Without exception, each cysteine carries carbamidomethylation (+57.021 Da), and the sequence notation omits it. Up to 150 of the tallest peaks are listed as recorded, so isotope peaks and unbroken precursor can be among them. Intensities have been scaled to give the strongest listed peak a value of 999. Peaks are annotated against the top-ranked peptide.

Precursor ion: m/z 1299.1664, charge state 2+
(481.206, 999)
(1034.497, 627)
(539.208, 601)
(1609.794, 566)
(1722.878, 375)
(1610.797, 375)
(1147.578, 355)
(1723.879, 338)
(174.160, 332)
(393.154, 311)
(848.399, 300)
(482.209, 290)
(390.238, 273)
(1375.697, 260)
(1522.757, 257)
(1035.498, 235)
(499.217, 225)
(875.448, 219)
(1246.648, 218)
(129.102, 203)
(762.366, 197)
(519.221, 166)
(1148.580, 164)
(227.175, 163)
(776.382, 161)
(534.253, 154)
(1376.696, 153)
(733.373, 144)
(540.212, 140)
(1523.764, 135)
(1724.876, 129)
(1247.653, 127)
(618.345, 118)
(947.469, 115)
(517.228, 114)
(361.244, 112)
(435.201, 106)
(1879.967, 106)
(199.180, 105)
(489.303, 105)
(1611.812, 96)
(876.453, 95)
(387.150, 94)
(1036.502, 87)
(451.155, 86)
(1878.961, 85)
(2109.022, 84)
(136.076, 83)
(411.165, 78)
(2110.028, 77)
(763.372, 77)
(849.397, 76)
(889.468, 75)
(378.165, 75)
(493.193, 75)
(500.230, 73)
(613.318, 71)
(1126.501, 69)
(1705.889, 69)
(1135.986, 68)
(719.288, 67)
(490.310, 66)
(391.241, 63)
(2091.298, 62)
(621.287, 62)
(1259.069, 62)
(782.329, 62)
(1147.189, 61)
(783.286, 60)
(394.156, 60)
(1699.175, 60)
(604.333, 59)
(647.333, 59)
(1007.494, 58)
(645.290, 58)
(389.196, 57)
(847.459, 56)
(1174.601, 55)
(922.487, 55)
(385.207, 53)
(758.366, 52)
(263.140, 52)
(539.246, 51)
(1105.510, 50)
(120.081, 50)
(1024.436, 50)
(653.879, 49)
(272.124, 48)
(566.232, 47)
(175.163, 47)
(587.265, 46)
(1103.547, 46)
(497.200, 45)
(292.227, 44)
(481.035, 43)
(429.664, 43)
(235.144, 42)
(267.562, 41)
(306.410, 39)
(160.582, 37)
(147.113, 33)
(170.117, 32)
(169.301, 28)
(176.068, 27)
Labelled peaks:
imm F	120.08
y1-H2O	129.10
imm Y	136.08
y1	147.11
a2	199.18
b2	227.18
internal YV-CO	235.14
internal YV	263.14
internal DGV	272.12
y3	361.24
internal YVD	378.17
internal DGVL	385.21
internal VDDG	387.15
b3	390.24
b3 isotope	391.24
b4	489.30
b4 isotope	490.31
internal YVDD	493.19
b5	604.33
y5	618.35
y6	733.37
b7-H2O	758.37
b7	776.38
a8	847.46
y7	848.40
y7 isotope	849.40
b8	875.45
b8 isotope	876.45
y8	947.47
y9	1034.50
y9 isotope	1035.50
y9 2nd isotope	1036.50
y10	1147.58
y10 isotope	1148.58
y11	1246.65
y11 isotope	1247.65
y12	1375.70
y12 isotope	1376.70
y13	1522.76
y13 isotope	1523.76
y14	1609.79
y14 isotope	1610.80
y14 2nd isotope	1611.81
y15	1722.88
y15 isotope	1723.88
y15 2nd isotope	1724.88
y17	1878.96
y17 isotope	1879.97
b19	2109.02
b19 isotope	2110.03
Candidate: IIYVDDGVLSFEVISVDDEQTLK (confidence 0.99)
Modified residues: none
Calculated monoisotopic mass: 2596.3160 Da
Precursor mass error: +0.9 ppm
Intensity explained: 57%
Protein match: Pyruvate kinase (CDC19, P46614)
Taxon: Candida albicans
Observed mass: 2596.318 Da

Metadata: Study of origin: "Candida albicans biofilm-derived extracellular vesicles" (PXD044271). The material is from Candida albicans. Sample conditions: strain: SC5314; material: biofilm-derived extracellular vesicles; medium: RPMI 1640 with HEPES; time: 48 h biofilm growth. The protein sample was treated with trypsin for digestion. Note that the instrument was Q Exactive HF.